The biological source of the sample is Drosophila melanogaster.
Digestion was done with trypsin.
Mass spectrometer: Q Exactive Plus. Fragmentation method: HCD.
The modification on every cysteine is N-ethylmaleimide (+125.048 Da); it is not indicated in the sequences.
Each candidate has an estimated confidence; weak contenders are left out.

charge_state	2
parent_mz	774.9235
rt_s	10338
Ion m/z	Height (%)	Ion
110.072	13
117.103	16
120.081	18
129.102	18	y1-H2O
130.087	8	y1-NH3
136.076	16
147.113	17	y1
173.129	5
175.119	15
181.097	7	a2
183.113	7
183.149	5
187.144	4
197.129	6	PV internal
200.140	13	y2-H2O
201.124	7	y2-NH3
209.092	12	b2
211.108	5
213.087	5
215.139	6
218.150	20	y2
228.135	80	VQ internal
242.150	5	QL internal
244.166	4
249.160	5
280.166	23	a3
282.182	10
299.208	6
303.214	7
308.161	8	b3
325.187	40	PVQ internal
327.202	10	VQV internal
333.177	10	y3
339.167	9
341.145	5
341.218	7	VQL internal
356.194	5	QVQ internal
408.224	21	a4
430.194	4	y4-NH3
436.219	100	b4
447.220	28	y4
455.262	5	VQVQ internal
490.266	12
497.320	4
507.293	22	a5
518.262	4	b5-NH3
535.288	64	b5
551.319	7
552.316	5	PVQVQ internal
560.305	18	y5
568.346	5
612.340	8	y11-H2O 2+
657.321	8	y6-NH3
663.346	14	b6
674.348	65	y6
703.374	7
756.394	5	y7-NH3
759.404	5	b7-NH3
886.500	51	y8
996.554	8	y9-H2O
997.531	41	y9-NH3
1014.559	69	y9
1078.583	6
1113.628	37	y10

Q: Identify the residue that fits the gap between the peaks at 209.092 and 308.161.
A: A residue mass of 99.068, that of valine (V), matches the observed gap of 99.069.

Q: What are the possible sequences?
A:
* (-17.03)-QPVQVQLVNLNDAK - very high, 99%